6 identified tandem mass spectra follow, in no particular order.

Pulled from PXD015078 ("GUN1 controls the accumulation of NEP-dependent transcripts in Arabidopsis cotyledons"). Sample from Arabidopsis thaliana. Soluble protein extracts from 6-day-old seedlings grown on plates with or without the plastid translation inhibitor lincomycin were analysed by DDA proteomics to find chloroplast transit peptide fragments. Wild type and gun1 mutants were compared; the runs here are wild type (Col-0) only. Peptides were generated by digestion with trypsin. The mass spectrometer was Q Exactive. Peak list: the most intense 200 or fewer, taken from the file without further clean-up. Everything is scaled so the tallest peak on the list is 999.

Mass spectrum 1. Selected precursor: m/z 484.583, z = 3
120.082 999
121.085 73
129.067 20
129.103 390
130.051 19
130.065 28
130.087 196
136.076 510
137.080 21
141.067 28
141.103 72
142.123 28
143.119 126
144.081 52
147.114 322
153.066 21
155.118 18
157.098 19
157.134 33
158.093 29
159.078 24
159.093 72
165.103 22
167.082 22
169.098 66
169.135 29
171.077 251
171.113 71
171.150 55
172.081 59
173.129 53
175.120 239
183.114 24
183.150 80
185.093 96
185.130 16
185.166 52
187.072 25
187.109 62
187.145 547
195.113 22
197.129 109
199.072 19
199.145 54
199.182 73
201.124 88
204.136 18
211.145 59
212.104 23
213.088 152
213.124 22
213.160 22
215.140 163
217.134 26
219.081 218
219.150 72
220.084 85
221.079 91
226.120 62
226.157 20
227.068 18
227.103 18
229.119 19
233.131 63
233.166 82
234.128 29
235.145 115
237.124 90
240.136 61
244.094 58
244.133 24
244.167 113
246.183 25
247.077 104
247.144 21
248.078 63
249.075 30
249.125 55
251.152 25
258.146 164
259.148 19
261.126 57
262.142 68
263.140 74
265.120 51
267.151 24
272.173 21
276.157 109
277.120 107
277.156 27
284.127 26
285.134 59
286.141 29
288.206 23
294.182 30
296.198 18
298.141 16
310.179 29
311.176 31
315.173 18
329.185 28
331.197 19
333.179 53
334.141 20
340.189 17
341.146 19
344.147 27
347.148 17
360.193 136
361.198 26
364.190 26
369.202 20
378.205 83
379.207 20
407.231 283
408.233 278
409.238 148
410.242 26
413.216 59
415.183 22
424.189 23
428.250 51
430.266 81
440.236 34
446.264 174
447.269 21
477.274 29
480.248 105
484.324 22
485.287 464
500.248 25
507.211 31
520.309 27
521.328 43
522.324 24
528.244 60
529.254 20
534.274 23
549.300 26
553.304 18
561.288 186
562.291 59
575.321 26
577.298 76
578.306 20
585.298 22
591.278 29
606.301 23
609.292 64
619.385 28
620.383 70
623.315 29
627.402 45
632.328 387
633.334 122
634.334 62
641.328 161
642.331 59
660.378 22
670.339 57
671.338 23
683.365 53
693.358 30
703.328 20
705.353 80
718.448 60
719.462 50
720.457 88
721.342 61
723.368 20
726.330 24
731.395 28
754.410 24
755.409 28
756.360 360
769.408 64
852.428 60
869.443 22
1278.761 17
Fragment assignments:
* 129.103 = y(1)-H2O
* 130.087 = y(1)-NH3
* 136.076 = imm Y
* 137.080 = imm Y isotope
* 147.114 = y(1)
* 187.145 = a(2)
* 197.129 = b(2)-H2O
* 215.140 = b(2)
* 244.094 = int. ADG
* 258.146 = y(2)-H2O
* 259.148 = y(2)-H2O isotope
* 276.157 = y(2)
* 286.141 = int. DVA
* 344.147 = int. VED
* 360.193 = b(3)-H2O
* 361.198 = b(3)-H2O isotope
* 364.190 = int. TYV
* 378.205 = b(3)
* 379.207 = b(3) isotope
* 415.183 = int. EDVA
* 428.250 = y(4)-H2O
* 446.264 = y(4)
* 447.269 = y(4) isotope
* 477.274 = b(4)
* 507.211 = int. YVED
* 529.254 = y(10)-NH3 2+
* 561.288 = y(5)
* 562.291 = y(5) isotope
* 632.328 = y(6)
* 633.334 = y(6) isotope
* 634.334 = y(6) 2nd isotope
* 703.328 = b(6)-H2O
* 721.342 = b(6)
* 731.395 = y(7)
Peptide call: ITYVEDVADGLEK, very strong, 99%

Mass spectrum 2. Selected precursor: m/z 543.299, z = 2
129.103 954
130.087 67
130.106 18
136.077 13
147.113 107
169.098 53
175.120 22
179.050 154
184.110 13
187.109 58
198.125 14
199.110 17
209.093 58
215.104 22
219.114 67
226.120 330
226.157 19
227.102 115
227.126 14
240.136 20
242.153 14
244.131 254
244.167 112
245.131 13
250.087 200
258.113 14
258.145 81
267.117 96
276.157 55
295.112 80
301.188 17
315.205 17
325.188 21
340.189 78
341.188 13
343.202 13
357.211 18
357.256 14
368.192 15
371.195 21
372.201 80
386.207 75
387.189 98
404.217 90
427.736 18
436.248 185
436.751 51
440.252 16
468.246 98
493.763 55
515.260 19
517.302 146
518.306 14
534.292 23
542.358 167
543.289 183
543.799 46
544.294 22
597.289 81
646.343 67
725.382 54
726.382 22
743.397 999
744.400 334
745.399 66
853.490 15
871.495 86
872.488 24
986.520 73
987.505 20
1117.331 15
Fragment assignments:
* 129.103 = y(1)-H2O
* 130.087 = y(1)-NH3
* 130.106 = y(1)-H2O isotope
* 147.113 = y(1)
* 187.109 = a(2)
* 199.110 = int. PE-CO
* 209.093 = int. PE-H2O
* 215.104 = b(2)
* 226.157 = int. KP
* 227.102 = int. PE
* 242.153 = int. IQ
* 244.131 = int. DK
* 258.145 = y(2)-H2O
* 276.157 = y(2)
* 315.205 = a(3)
* 325.188 = b(3)-H2O
* 340.189 = int. PEI
* 343.202 = b(3)
* 371.195 = int. EIQ
* 372.201 = y(6) 2+
* 386.207 = y(3)-H2O
* 387.189 = y(3)-NH3
* 404.217 = y(3)
* 427.736 = y(7)-NH3 2+
* 436.248 = y(7) 2+
* 436.751 = y(7) 2+ isotope
* 440.252 = b(4)
* 468.246 = int. PEIQ
* 493.763 = y(8) 2+
* 517.302 = y(4)
* 518.306 = y(4) isotope
* 534.292 = precursor-H2O 2+
* 597.289 = int. PEIQE
* 646.343 = y(5)
* 725.382 = y(6)-H2O
* 726.382 = y(6)-H2O isotope
* 743.397 = y(6)
* 744.400 = y(6) isotope
* 745.399 = y(6) 2nd isotope
* 853.490 = y(7)-H2O
* 871.495 = y(7)
* 986.520 = y(8)
Peptide call: VDKPEIQEK, very strong, 99%

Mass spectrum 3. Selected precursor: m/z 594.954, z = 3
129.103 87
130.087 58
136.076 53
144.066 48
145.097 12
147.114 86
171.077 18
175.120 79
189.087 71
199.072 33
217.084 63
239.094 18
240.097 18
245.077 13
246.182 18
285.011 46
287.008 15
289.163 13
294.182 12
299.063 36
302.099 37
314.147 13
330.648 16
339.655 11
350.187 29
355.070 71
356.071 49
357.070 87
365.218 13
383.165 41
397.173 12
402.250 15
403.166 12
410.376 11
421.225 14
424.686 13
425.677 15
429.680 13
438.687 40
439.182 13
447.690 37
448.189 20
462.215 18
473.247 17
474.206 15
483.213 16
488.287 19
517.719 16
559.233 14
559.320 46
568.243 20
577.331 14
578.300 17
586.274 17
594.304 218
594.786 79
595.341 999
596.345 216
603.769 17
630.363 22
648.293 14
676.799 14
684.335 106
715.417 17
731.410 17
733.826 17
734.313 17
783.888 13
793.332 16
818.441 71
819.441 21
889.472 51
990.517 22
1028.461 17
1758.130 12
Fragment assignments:
* 129.103 = y(1)-H2O
* 130.087 = y(1)-NH3
* 147.114 = y(1)
* 189.087 = a(2)
* 199.072 = b(2)-H2O
* 217.084 = b(2)
* 246.182 = y(2)
* 314.147 = int. AAGN
* 397.173 = b(8) 2+
* 438.687 = b(9)-H2O 2+
* 447.690 = b(9) 2+
* 448.189 = b(9) 2+ isotope
* 474.206 = b(10)-H2O 2+
* 483.213 = b(10) 2+
* 488.287 = y(5)
* 517.719 = b(11)-H2O 2+
* 559.320 = y(6)
* 568.243 = b(12)-H2O 2+
* 603.769 = b(13)-H2O 2+
* 630.363 = y(7)
* 648.293 = b(14) 2+
* 676.799 = b(15) 2+
* 731.410 = y(8)
* 733.826 = b(16) 2+
* 783.888 = y(17) 2+
* 793.332 = b(8)
* 818.441 = y(9)
* 819.441 = y(9) isotope
* 889.472 = y(10)
* 990.517 = y(11)
Peptide call: DTSGHGTHTASTAAGNAVK, very strong, 99%

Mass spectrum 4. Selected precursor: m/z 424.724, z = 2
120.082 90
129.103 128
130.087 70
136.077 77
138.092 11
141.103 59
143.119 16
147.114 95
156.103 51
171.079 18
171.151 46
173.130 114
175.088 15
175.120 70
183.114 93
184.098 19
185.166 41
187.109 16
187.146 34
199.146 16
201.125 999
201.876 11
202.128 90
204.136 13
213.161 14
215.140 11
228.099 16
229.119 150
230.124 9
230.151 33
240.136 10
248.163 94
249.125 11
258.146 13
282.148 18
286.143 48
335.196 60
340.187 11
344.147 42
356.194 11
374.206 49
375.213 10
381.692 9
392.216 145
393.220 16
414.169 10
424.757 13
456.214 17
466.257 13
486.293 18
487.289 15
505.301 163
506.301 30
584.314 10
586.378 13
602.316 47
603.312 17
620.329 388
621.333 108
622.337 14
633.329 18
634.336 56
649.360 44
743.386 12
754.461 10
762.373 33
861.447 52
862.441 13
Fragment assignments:
* 129.103 = y(1)-H2O
* 130.087 = y(1)-NH3
* 147.114 = y(1)
* 201.125 = a(2)
* 202.128 = a(2) isotope
* 229.119 = b(2)
* 230.124 = b(2) isotope
* 230.151 = y(2)-H2O
* 240.136 = int. LGS-H2O
* 248.163 = y(2)
* 258.146 = int. LGS
* 286.143 = int. DLG
* 335.196 = y(3)
* 344.147 = b(3)
* 374.206 = y(4)-H2O
* 375.213 = y(4)-H2O isotope
* 392.216 = y(4)
* 393.220 = y(4) isotope
* 487.289 = y(5)-H2O
* 505.301 = y(5)
* 506.301 = y(5) isotope
* 602.316 = y(6)-H2O
* 620.329 = y(6)
* 621.333 = y(6) isotope
* 622.337 = y(6) 2nd isotope
Peptide call: DLDLGSTK, very strong, 99%

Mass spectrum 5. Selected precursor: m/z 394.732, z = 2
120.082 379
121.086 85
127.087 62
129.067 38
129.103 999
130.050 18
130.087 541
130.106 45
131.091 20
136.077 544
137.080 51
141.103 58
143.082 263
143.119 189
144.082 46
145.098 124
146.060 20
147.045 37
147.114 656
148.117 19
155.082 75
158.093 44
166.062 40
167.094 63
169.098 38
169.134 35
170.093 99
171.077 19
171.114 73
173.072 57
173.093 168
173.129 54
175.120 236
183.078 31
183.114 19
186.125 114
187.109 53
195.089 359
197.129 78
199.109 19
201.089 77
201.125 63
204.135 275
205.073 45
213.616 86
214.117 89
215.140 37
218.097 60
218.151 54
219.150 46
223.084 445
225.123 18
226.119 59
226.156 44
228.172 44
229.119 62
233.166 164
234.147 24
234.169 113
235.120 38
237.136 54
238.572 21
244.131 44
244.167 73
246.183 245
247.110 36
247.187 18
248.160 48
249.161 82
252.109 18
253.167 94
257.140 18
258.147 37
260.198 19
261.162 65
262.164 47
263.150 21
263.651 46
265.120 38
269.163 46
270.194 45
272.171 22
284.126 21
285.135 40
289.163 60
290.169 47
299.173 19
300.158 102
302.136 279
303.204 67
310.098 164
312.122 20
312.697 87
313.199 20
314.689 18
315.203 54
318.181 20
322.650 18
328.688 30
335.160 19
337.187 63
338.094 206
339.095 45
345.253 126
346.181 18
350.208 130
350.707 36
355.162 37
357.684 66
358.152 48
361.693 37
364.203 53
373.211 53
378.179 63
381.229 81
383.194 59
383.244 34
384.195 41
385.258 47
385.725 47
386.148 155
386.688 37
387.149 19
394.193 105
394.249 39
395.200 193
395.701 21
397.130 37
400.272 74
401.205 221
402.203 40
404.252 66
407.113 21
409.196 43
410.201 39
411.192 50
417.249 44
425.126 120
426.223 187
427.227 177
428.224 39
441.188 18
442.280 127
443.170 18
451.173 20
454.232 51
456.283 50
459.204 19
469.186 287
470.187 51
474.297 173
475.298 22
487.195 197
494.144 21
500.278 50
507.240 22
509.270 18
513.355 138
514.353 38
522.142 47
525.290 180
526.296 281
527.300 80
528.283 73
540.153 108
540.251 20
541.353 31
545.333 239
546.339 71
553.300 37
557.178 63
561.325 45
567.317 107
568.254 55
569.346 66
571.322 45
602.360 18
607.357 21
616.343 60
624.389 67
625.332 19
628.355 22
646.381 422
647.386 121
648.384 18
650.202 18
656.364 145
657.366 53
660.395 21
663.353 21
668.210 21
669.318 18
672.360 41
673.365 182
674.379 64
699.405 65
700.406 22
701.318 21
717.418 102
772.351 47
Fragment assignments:
* 129.103 = y(1)-H2O
* 130.087 = y(1)-NH3
* 130.106 = y(1)-H2O isotope
* 131.091 = y(1)-NH3 isotope
* 143.082 = b(2)
* 147.114 = y(1)
* 148.117 = y(1) isotope
* 226.119 = b(3)-H2O
* 228.172 = y(2)-H2O
* 244.131 = b(3)
* 246.183 = y(2)
* 247.187 = y(2) isotope
* 284.126 = int. TAE-H2O
* 300.158 = int. AEV
* 302.136 = int. TAE
* 314.689 = y(6)-H2O 2+
* 345.253 = y(3)
* 350.208 = y(7)-H2O 2+
* 350.707 = y(7)-H2O 2+ isotope
* 385.725 = precursor-H2O 2+
* 401.205 = int. TAEV
* 456.283 = y(4)-H2O
* 474.297 = y(4)
* 475.298 = y(4) isotope
* 545.333 = y(5)
* 546.339 = y(5) isotope
* 646.381 = y(6)
* 647.386 = y(6) isotope
* 648.384 = y(6) 2nd isotope
* 699.405 = y(7)-H2O
* 700.406 = y(7)-H2O isotope
* 717.418 = y(7)
Peptide call: AATAEVVK, very strong, 99%

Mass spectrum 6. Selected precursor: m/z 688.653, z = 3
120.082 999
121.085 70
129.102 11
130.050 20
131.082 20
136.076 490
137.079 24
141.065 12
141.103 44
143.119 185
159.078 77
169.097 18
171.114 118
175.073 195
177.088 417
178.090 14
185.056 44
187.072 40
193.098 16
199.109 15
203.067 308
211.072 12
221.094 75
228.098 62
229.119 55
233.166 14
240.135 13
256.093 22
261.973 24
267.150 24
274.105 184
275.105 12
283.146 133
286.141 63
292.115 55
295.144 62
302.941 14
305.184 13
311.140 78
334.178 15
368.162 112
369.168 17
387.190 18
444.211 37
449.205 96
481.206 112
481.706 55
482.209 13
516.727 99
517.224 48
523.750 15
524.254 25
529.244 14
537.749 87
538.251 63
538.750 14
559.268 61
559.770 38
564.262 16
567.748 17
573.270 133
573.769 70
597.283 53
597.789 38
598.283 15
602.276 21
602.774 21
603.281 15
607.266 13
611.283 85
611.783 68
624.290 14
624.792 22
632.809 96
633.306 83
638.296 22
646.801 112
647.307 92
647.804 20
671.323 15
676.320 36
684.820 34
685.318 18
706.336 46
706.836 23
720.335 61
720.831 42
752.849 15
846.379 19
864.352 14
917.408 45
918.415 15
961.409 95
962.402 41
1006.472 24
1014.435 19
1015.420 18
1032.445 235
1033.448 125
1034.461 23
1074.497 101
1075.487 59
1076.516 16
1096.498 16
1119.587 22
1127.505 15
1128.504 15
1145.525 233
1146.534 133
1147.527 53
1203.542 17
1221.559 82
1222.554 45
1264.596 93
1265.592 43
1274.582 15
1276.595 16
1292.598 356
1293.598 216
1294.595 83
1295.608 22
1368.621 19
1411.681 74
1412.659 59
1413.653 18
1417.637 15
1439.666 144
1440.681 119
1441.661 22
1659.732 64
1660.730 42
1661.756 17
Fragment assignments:
* 120.082 = imm F
* 121.085 = imm F isotope
* 136.076 = imm Y
* 137.079 = imm Y isotope
* 141.103 = a(2)
* 143.119 = int. GI-CO
* 159.078 = y(2)-H2O
* 169.097 = b(2)
* 171.114 = int. GI
* 175.073 = int. DS-CO
* 177.088 = y(2)
* 178.090 = y(2) isotope
* 185.056 = int. DS-H2O
* 193.098 = int. YG-CO
* 199.109 = int. PT
* 203.067 = int. DS
* 221.094 = int. YG
* 229.119 = int. DL
* 267.150 = int. FF-CO
* 274.105 = y(3)-H2O
* 283.146 = int. FY-CO
* 286.141 = int. GID
* 292.115 = y(3)
* 295.144 = int. FF
* 311.140 = int. FY
* 334.178 = int. YGI
* 368.162 = int. FYG
* 369.168 = int. FYG isotope
* 387.190 = y(4)-H2O
* 444.211 = y(5)-H2O
* 449.205 = int. YGID
* 481.206 = b(5)-H2O
* 482.209 = b(5)-H2O isotope
* 516.727 = b(9) 2+
* 517.224 = b(9) 2+ isotope
* 564.262 = b(10)-H2O 2+
* 573.270 = b(10) 2+
* 573.769 = b(10) 2+ isotope
* 607.266 = y(6)-H2O
* 638.296 = b(6)-NH3
* 646.801 = b(11) 2+
* 647.307 = b(11) 2+ isotope
* 647.804 = b(11) 2+ 2nd isotope
* 720.335 = b(12) 2+
* 720.831 = b(12) 2+ isotope
* 917.408 = b(8)
* 918.415 = b(8) isotope
* 1014.435 = b(9)-H2O
* 1015.420 = b(9)-NH3
* 1032.445 = b(9)
* 1033.448 = b(9) isotope
* 1127.505 = b(10)-H2O
* 1128.504 = b(10)-NH3
* 1145.525 = b(10)
* 1146.534 = b(10) isotope
* 1264.596 = a(11)
* 1265.592 = a(11) isotope
* 1274.582 = b(11)-H2O
* 1292.598 = b(11)
* 1293.598 = b(11) isotope
* 1294.595 = b(11) 2nd isotope
* 1295.608 = b(11) 3rd isotope
* 1439.666 = b(12)
* 1440.681 = b(12) isotope
* 1659.732 = b(14)
* 1660.730 = b(14) isotope
Peptide call: APTNDRFDDLFFYGIDSA, very strong, 99%